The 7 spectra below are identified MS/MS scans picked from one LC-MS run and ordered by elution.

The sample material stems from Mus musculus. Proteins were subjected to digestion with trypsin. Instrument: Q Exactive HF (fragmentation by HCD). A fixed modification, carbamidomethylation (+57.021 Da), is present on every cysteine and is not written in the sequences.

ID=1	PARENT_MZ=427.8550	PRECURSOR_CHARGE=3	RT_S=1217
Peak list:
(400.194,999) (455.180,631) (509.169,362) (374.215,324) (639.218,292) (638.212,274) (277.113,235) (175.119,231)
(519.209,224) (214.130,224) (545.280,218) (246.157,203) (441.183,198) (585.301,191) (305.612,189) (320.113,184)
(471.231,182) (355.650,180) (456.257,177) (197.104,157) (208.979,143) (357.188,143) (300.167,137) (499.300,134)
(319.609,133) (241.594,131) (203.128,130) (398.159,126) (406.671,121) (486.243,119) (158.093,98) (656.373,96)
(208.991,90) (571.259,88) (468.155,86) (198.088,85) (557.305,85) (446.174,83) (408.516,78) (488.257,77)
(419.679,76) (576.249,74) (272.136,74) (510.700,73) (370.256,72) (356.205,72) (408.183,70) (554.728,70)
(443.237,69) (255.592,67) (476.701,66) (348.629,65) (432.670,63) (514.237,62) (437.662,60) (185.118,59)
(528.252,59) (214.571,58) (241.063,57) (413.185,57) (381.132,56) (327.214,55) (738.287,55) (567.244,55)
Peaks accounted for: 175.119: y1 +R, 246.157: y2 +A, 374.215: y3 +Q, 488.257: y4 +N, 545.280: y5 +G, 214.130: b2 +GR, 327.214: b3 +L, 509.169: b4 +E[Cation:Fe], 638.212: b5 +E, 319.609: b5++, 158.093: y1-NH3, 356.205: y3-H2O, 357.188: y3-NH3, 471.231: y4-NH3, 528.252: y5-NH3, 197.104: b2-NH3
Possible sequences:
* GRLEEVGNQAR with an iron(III) ion in place of three protons (+52.911 Da); the site is not settled, probability 90%
Protein: Apolipoprotein E (Apoe, P08226)

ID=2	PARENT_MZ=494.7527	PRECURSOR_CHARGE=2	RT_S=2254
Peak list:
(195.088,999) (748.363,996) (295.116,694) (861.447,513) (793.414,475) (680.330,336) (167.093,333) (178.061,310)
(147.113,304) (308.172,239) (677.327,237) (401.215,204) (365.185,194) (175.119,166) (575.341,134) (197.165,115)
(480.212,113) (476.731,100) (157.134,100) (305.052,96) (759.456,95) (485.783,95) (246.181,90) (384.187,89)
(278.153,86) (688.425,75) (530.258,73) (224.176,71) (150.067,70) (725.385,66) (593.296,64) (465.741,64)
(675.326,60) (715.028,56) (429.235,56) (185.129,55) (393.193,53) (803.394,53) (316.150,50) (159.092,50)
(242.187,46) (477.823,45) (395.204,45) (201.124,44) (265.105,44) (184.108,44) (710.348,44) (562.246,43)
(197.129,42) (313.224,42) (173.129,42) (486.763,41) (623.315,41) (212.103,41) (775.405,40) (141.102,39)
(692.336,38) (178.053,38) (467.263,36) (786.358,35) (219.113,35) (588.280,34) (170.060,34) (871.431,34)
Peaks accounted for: 147.113: y1 +K, 278.153: y2 +M, 365.185: y3 +S, 480.212: y4 +D, 593.296: y5 +L, 680.330: y6 +S, 793.414: y7 +L, 465.741: y8++ +H, 195.088: b2 +GH, 308.172: b3 +L, 395.204: b4 +S, 623.315: b6 +LD, 710.348: b7 +S, 775.405: y7-H2O, 692.336: b7-H2O, 167.093: a2, 316.150: internal SLD, 429.235: internal LSLD
Possible sequences:
* GHLSLDSMK selected as M+1, probability 99%
Intensity explained: 39%
Bonds covered: 8 of 8

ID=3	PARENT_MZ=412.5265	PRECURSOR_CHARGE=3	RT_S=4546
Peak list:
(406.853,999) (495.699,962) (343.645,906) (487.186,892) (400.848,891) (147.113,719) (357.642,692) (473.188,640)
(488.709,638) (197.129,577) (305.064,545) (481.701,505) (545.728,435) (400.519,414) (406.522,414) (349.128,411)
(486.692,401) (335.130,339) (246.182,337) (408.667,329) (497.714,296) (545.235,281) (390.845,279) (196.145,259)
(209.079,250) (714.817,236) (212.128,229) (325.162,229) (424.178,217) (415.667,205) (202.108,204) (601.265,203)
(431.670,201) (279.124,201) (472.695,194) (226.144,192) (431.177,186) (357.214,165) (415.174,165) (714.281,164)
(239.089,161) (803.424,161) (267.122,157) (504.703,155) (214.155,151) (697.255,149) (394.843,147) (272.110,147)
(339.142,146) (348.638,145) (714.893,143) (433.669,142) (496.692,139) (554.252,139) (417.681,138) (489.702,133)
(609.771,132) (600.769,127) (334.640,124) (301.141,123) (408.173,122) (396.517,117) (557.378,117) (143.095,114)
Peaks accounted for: 147.113: y1 +K, 246.182: y2 +V, 424.178: y7++, 497.714: y8++ +F, 554.252: y9++ +I, 714.281: b6, 357.214: y3-H2O, 415.174: y7-H2O++, 415.667: y7-NH3++, 488.709: y8-H2O++, 697.255: b6-NH3, 214.155: a2, 406.522: parent-H2O+++, 406.853: parent-NH3+++
Possible sequences:
* QIFSAEFEVK plus a calcium ion in place of two protons (+37.947 Da), site not determined, probability 90%
Protein: Complement C3 (C3, P01027)

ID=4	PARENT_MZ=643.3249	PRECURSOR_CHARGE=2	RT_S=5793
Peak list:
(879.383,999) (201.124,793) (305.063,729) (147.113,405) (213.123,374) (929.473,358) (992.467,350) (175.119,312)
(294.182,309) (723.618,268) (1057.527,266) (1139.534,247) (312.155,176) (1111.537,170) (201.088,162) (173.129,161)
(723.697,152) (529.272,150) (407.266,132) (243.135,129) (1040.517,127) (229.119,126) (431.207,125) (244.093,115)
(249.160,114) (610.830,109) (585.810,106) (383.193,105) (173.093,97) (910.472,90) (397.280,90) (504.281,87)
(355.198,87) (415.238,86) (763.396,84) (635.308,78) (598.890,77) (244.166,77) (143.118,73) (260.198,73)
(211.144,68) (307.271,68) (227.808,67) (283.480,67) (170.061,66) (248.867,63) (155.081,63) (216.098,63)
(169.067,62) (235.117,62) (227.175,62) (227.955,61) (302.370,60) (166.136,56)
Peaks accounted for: 147.113: y1 +K, 294.182: y2 +F, 407.266: y3 +I, 929.473: y8, 1057.527: y9 +Q, 529.272: y9++, 585.810: y10++ +I, 229.119: b2 +DI, 879.383: b8, 992.467: b9 +I, 1139.534: b10 +F, 201.124: a2, 1111.537: a10
Possible sequences:
* DIQGSLQDIFK with a sodium ion in place of a proton (+21.982 Da) (unlocalised), probability 90%

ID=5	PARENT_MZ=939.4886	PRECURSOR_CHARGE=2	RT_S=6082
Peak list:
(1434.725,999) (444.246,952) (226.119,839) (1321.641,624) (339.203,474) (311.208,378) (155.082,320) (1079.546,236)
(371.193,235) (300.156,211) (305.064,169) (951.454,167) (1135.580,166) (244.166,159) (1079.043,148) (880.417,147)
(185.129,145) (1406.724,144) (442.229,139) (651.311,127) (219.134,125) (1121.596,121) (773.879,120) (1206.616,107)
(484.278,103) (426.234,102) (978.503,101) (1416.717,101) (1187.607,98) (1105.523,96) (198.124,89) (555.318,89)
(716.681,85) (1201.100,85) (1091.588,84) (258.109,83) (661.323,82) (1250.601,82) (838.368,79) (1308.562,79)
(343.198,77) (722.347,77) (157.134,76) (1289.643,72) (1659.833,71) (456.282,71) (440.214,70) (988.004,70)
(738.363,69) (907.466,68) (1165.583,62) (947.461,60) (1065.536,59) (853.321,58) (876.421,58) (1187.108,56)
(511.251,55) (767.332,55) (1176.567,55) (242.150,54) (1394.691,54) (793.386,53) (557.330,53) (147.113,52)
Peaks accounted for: 219.134: y2 +LS, 444.246: y5 +PGA, 557.330: y6 +L, 1165.583: y12, 1394.691: y15 +ASA, 185.129: b2 +IA, 300.156: b3 +D, 371.193: b4 +A, 484.278: b5 +L, 555.318: b6 +A, 978.503: b11, 1091.588: b12 +L, 1206.616: b13 +D, 1321.641: b14 +D, 661.323: b14++, 1434.725: b15 +L, 1659.833: b18 +PGA, 426.234: y5-H2O, 1416.717: b15-H2O, 157.134: a2, 343.198: a4, 456.282: a5, 1406.724: a15, 155.082: internal PG, 226.119: internal PGA, 242.150: internal GAL, 258.109: internal ADA, 339.203: internal LPGA
Possible sequences:
* IADALASAAGHLDDLPGALS, probability 99%
Intensity explained: 63%
Bonds covered: 12 of 19
Protein: Alpha-globin (Hbat1, A8DUV1)

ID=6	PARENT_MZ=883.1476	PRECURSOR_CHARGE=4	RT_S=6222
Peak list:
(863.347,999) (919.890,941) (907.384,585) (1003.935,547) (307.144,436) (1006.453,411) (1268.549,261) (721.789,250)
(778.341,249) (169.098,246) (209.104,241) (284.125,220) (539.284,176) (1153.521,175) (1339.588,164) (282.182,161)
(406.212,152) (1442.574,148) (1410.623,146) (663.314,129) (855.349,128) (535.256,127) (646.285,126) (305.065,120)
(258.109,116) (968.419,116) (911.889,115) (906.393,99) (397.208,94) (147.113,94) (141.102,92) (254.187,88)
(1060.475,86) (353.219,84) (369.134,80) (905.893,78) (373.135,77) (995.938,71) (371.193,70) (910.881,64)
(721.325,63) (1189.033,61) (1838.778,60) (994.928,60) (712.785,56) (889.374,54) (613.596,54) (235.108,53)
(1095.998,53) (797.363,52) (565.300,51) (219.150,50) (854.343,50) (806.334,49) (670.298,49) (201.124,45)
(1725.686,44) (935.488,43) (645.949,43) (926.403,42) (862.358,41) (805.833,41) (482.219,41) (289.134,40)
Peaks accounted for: 147.113: y1 +K, 307.144: y2 +C, 406.212: y3 +V, 535.256: y4 +E, 663.314: y5 +Q, 778.341: y6 +D, 907.384: y7 +E, 1006.453: y8 +V, 1153.521: y9 +F, 1268.549: y10 +D, 1339.588: y11 +A, 670.298: y11++, 1410.623: y12 +A, 209.104: b2 +AH, 369.134: b3 +C, 482.219: b4 +L, 797.363: b7 +SEV, 926.403: b8 +E, 1442.574: b12, 721.789: b12++, 805.833: b14++ +PA, 1725.686: b15 +D, 863.347: b15++, 1838.778: b16 +L, 919.890: b16++, 613.596: b16+++, 968.419: b17++ +P, 645.949: b17+++, 1003.935: b18++ +A, 1060.475: b19++ +I, 1095.998: b20++ +A, 1189.033: b22++ +AD, 289.134: y2-H2O, 646.285: y5-NH3, 889.374: y7-H2O, 712.785: b12-H2O++, 854.343: b15-H2O++, 910.881: b16-H2O++, 994.928: b18-H2O++, 141.102: internal PA-CO, 169.098: internal PA, 201.124: internal LS, 258.109: internal QE, 282.182: internal LPA, 284.125: internal PAD, 353.219: internal PAIA, 371.193: internal IAAD, 373.135: internal EDQ, 397.208: internal PADL, 539.284: internal PAIAAD, 565.300: internal PADLPA, 806.334: b14++ M+1
Possible sequences:
* AHCLSEVEHDTM[Dioxidation]PADLPAIAADFVEDQEVCK, probability 85%
* other, probability 15%
Intensity explained: 90%
Bonds covered: 23 of 30
Protein: Albumin (Alb, P07724)

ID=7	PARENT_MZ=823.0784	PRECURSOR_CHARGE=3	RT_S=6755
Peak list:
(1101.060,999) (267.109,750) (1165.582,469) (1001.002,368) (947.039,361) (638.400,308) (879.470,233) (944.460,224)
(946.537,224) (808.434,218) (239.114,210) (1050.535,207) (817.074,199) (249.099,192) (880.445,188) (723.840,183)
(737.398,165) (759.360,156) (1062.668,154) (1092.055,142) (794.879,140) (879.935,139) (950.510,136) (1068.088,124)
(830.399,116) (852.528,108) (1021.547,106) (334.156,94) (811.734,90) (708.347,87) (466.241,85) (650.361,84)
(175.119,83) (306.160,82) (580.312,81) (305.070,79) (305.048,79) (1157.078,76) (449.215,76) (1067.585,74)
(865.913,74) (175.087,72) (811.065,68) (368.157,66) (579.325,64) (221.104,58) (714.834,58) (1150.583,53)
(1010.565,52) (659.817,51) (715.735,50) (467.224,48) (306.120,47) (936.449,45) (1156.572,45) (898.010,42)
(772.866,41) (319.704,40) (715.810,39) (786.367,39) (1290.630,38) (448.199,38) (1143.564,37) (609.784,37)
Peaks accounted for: 175.119: y1 +R, 466.241: y4 +SFG, 579.325: y5 +I, 650.361: y6 +A, 737.398: y7 +S, 808.434: y8 +A, 879.470: y9 +A, 950.510: y10 +A, 1021.547: y11 +A, 1150.583: y12 +E, 772.866: y16++, 879.935: y18++ +LT, 944.460: y19++ +E, 1001.002: y20++ +L, 1050.535: y21++ +V, 1101.060: y22++ +T, 1165.582: y23++ +E, 267.109: b2 +HE, 368.157: b3 +T, 467.224: b4 +V, 580.312: b5 +L, 609.784: b11++, 723.840: b13++ +VE, 759.360: b14++ +A, 794.879: b15++ +A, 830.399: b16++ +A, 865.913: b17++ +A, 1092.055: y22-H2O++, 1156.572: y23-H2O++, 1157.078: y23-NH3++, 249.099: b2-H2O, 449.215: b4-H2O, 714.834: b13-H2O++, 239.114: a2, 817.074: parent-H2O+++
Possible sequences:
* HETVLELTESGVEAAAASAISFGR + a sodium ion in place of a proton (+21.982 Da) (site open), probability 90%
Protein: Plasma protease C1 inhibitor (Serping1, P97290)